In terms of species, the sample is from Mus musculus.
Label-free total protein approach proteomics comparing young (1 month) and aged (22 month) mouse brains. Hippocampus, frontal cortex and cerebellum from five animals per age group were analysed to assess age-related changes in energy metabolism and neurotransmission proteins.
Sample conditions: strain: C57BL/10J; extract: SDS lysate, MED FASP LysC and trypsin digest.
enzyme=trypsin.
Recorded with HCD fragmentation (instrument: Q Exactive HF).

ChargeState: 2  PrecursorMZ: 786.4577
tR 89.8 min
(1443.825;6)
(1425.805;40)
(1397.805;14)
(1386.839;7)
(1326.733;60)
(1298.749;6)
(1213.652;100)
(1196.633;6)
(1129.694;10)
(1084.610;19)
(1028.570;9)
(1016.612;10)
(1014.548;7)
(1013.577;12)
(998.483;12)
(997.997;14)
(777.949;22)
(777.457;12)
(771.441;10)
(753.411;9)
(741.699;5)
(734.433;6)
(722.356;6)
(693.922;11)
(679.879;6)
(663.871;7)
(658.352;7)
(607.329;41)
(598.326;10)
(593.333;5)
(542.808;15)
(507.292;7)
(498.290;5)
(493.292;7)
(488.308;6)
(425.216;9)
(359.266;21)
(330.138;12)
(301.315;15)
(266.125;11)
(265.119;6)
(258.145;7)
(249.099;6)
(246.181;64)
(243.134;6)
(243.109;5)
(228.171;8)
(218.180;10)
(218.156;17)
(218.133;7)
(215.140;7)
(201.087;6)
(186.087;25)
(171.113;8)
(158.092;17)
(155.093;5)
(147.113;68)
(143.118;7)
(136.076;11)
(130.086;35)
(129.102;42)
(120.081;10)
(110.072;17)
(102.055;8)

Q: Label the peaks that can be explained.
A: 147.113 = y1 +K | 246.181 = y2 +V | 359.266 = y3 +I | 488.308 = y4 +E | 1016.612 = y9 | 1129.694 = y10 +L | 1386.839 = y13 +GSL | 693.922 = y13++ | 186.087 = b2 +NA | 243.109 = b3 +G | 330.138 = b4 +S | 1013.577 = b10 | 507.292 = b10++ | 1084.610 = b11 +A | 542.808 = b11++ | 1213.652 = b12 +E | 607.329 = b12++ | 1326.733 = b13 +I | 663.871 = b13++ | 1425.805 = b14 +V | 129.102 = y1-H2O | 130.086 = y1-NH3 | 228.171 = y2-H2O | 425.216 = b5-H2O | 498.290 = b10-H2O++ | 1196.633 = b12-NH3 | 598.326 = b12-H2O++ | 158.092 = a2 | 1298.749 = a13 | 1397.805 = a14 | 777.457 = p-H2O++ | 777.949 = p-NH3++ | 201.087 = AE internal | 215.140 = LT internal | 243.134 = EI internal | 258.145 = GSL internal | 102.055 = imm. E

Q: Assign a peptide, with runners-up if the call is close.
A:
* NAGSLLTRSLAEIVK | 99%

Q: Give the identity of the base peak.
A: The annotation at m/z 1213.652 is b12, which stands for the first 12 residues (NAGSLLTRSLAE), charge 1+.

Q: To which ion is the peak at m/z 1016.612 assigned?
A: mz=1016.612; ion=y9; description=the last 9 residues (TRSLAEIVK), charge 1+